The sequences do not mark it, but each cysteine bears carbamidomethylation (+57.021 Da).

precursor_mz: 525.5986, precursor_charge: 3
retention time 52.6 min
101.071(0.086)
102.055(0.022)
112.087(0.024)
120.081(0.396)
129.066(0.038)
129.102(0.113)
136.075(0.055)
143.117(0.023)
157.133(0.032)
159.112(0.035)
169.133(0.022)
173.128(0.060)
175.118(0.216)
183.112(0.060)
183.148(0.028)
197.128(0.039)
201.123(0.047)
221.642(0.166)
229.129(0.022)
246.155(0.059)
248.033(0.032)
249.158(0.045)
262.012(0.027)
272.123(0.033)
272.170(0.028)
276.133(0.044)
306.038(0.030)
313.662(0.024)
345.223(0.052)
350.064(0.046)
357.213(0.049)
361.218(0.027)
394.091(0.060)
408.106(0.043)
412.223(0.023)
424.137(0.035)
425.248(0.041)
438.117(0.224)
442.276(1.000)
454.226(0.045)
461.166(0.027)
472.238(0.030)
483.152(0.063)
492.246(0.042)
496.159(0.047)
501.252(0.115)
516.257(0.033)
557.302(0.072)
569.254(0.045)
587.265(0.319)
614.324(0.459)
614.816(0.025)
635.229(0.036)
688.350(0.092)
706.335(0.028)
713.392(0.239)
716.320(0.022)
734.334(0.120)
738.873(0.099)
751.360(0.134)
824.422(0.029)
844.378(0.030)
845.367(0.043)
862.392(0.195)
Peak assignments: 175.118 = y1 +R, 246.155 = y2 +A, 345.223 = y3 +V, 442.276 = y4 +P, 221.642 = y4²⁺, 557.302 = y5 +D, 614.324 = y6 +G, 713.392 = y7 +V, 357.213 = b3 +KVE, 472.238 = b4 +D, 587.265 = b5 +D, 734.334 = b6 +F, 862.392 = b7 +Q, 229.129 = y2-NH3, 425.248 = y4-NH3, 824.422 = y8-NH3, 412.223 = y8-H2O²⁺, 454.226 = b4-H2O, 569.254 = b5-H2O, 716.320 = b6-H2O, 844.378 = b7-H2O, 845.367 = b7-NH3, 706.335 = a6, 169.133 = internal-PV-CO, 197.128 = internal-PV, 272.123 = internal-VGD, 276.133 = internal-FQ, 101.071 = imm(Q), 102.055 = imm(E), 112.087 = imm(R-NH3), 120.081 = imm(F)
Candidate sequences:
1. KVEDDFQVGDPVAR: 0.99
Mass error: +0.2 ppm; Cleavages seen: 11 of 13; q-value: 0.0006; Observed mass: 1573.774 Da

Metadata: In terms of species, the sample is from Stylophora pistillata. Cleaved with trypsin. What were the spectra measured on? Q Exactive HF.